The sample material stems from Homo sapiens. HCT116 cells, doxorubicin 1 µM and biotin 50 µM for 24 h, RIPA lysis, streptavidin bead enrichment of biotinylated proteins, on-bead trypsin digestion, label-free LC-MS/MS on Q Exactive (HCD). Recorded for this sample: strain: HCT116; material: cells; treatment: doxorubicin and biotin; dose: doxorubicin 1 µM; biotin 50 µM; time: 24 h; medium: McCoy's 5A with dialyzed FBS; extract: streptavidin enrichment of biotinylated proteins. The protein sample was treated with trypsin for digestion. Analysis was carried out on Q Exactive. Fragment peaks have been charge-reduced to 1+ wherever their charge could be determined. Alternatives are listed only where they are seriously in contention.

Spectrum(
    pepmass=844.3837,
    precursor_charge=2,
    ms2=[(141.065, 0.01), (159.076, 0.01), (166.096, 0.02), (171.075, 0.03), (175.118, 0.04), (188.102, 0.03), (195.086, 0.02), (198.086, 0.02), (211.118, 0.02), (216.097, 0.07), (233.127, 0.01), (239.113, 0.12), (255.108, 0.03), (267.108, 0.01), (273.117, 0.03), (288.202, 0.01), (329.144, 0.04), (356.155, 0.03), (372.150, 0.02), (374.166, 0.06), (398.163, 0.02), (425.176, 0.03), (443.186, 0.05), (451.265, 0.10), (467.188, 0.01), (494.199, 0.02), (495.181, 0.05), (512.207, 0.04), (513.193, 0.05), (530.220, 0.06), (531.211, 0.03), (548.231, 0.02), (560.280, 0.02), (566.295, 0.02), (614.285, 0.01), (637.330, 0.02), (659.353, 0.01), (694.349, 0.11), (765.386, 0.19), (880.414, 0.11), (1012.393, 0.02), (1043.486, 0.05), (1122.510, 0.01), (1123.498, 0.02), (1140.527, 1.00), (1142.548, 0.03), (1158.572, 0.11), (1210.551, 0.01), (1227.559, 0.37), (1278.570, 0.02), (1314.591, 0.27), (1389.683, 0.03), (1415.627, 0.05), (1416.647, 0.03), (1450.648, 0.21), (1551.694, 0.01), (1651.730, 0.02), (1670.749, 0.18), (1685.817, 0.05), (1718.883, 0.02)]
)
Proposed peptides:
1) GTNTSSPYDAGADYLR (firm, 99%)
Calculated mass: 1686.7485 Da
Share of listed intensity explained: 68%
Backbone bonds with an ion: 14 of 15
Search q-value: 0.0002
Protein: Zinc finger protein 280C (ZNF280C, Q8ND82)
Protein positions: 222-237
Species: Homo sapiens
Precursor neutral mass: 1686.753 Da
Order not shown by the fragments: G1-T2
Fragment assignments: y1 = 175.118; y2 = 288.202; y3 = 451.265; y4 = 566.295; y5 = 637.330; y6 = 694.349; y7 = 765.386; y8 = 880.414; y9 = 1043.486; y10 = 1140.527; y11 = 1227.559; y11²⁺ = 614.285; y12 = 1314.591; y13 = 1415.627; b2 = 159.076; b3 = 273.117; b4 = 374.166; b6 = 548.231; y10-H2O = 1122.510; y10-NH3 = 1123.498; b2-H2O = 141.065; b3-H2O = 255.108; b4-H2O = 356.155; b5-H2O = 443.186; b6-H2O = 530.220; int(TN-CO) = 188.102; int(TN-H2O) = 198.086; int(TN) = 216.097